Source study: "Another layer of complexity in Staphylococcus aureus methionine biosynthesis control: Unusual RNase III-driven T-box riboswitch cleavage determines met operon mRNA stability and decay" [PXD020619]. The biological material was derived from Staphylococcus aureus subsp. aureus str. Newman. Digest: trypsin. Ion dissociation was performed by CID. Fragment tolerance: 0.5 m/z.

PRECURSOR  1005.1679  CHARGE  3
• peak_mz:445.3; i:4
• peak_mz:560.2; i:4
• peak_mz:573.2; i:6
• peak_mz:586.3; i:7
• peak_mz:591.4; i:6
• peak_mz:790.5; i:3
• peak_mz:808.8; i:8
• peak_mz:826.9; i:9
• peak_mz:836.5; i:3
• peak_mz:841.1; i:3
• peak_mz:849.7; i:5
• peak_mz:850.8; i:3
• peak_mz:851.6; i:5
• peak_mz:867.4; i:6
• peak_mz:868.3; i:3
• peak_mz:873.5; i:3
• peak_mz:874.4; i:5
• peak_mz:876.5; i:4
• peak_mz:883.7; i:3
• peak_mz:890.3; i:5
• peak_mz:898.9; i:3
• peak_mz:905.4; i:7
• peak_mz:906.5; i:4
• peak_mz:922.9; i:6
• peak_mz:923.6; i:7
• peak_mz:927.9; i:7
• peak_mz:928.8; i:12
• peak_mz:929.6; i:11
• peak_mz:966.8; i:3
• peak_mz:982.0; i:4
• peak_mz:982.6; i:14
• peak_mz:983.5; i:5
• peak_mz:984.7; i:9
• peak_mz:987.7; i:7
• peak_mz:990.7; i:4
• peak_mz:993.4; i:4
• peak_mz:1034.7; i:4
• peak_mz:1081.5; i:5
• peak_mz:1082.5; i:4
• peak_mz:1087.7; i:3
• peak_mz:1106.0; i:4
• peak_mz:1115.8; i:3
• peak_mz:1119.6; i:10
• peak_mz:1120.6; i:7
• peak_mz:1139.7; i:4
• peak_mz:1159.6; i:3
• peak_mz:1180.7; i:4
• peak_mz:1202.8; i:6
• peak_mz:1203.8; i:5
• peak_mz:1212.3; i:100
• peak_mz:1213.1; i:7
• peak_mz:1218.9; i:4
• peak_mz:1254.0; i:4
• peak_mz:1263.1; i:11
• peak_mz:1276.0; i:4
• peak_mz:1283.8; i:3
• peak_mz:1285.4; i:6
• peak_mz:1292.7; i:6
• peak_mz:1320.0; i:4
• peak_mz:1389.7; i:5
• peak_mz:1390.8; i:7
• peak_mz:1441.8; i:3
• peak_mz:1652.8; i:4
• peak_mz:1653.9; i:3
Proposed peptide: VEFNTPDDQITTPYIVVVN(deam)GHIDPNSK (95%)
Formula: C134H205N33O46; Error: +3.4 ppm; Matched intensity: 42%; Protein's organism: Staphylococcus aureus; Observed mass: 3012.482 Da; Residues the ladder does not order: V1-F3, P6-Q9, P13-V16, N19-D23, P24-N25, S26-K27
Marked peaks:
ion	m/z
y4	445.3
y9	982.6
y11 +VV	1180.7
y15++	826.9
y18++ +ITT	984.7
y22++	1212.3
y23++ +T	1263.1
y24++ +N	1320.0
b5	591.4
b10	1159.6
b23++	1285.4
b25++ +PN	1390.8
y9 isotope	983.5